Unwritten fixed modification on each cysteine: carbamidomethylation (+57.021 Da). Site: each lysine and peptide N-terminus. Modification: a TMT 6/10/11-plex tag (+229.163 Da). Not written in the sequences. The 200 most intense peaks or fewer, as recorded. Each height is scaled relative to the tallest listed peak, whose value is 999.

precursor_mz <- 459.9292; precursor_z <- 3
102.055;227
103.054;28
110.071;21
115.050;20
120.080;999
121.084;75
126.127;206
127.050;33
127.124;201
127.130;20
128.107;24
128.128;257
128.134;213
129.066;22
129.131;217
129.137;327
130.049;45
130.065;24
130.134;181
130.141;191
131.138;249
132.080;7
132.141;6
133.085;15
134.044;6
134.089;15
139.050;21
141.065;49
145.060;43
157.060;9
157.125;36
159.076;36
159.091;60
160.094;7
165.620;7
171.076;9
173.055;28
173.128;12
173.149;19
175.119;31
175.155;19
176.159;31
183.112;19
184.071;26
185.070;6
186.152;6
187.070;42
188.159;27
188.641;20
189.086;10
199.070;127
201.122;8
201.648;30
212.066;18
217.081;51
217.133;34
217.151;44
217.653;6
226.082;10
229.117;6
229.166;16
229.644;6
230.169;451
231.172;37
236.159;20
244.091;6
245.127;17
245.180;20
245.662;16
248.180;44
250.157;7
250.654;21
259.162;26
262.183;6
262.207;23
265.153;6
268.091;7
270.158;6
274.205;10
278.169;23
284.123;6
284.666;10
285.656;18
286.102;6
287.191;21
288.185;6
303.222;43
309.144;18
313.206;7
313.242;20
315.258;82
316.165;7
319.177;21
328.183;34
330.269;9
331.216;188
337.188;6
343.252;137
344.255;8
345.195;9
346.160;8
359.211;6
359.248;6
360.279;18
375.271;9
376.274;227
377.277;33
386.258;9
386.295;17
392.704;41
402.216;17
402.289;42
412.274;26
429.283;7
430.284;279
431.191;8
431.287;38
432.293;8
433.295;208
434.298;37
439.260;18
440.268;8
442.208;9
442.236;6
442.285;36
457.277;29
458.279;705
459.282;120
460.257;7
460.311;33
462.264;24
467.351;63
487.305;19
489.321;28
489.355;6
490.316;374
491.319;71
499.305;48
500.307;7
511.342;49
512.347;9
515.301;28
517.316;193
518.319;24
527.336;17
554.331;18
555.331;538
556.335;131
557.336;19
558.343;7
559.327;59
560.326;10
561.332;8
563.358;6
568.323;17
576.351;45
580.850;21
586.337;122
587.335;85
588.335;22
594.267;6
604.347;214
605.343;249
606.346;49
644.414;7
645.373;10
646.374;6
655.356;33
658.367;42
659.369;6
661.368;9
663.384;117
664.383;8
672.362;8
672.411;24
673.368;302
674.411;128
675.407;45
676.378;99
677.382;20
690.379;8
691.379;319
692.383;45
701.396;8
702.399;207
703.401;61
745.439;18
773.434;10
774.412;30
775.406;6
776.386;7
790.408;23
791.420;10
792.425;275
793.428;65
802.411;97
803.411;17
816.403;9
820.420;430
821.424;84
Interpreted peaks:
m/z 376.274: y1 +K
m/z 188.641: y1++
m/z 433.295: y2 +G
m/z 217.151: y2++
m/z 490.316: y3 +G
m/z 245.662: y3++
m/z 605.343: y4 +D
m/z 676.378: y5 +A
m/z 343.252: b1 +L
m/z 458.279: b2 +D
m/z 555.331: b3 +P
m/z 702.399: b4 +F
m/z 773.434: b5 +A
m/z 359.248: y1-NH3
m/z 587.335: y4-H2O
m/z 658.367: y5-H2O
m/z 315.258: a1
m/z 430.284: a2
m/z 527.336: a3
m/z 745.439: a5
m/z 115.050: internal-GG
m/z 145.060: internal-DG-CO
m/z 159.076: internal-AD-CO
m/z 173.055: internal-DG
m/z 187.070: internal-AD
m/z 217.133: internal-PF-CO
m/z 244.091: internal-ADG
m/z 245.127: internal-PF
m/z 316.165: internal-PFA
m/z 431.191: internal-DPFA
m/z 120.080: imm. F
m/z 230.169: intact tag
m/z 126.127: reporter
m/z 127.124: reporter
m/z 127.130: reporter
m/z 128.128: reporter
m/z 128.134: reporter
m/z 129.131: reporter
m/z 129.137: reporter
m/z 130.134: reporter
m/z 130.141: reporter
m/z 131.138: reporter
m/z 121.084: imm. F iso1
m/z 132.141: reporter iso1
m/z 217.653: y2++ iso1
m/z 231.172: intact tag iso1
m/z 344.255: b1 iso1
m/z 377.277: y1 iso1
m/z 431.287: a2 iso1
m/z 432.293: a2 iso2
m/z 434.298: y2 iso1
m/z 459.282: b2 iso1
m/z 491.319: y3 iso1
m/z 556.335: b3 iso1
m/z 557.336: b3 iso2
m/z 558.343: b3 iso3
m/z 588.335: y4-H2O iso1
m/z 606.346: y4 iso1
m/z 659.369: y5-H2O iso1
m/z 677.382: y5 iso1
m/z 703.401: b4 iso1
Match: LDPFADGGK
ID confidence: 99%
Other possibilities: none
Mods: only the fixed ones
Backbone bonds with an ion: 8 of 8
Source protein: Splicing factor 3B subunit 1 (Sf3b1, Q99NB9)
Taxon: Mus musculus

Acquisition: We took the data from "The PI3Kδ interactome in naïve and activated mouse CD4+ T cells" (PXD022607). Sample organism: Mus musculus. Conditions of this sample: material: CD4+ T cell blasts; extract: streptavidin affinity purification; mixed: p110δ-AviTag vs control pull-down, unstimulated vs TCR-stimulated. The protease used was trypsin. The spectra come from Q Exactive Plus, and fragmentation was by HCD.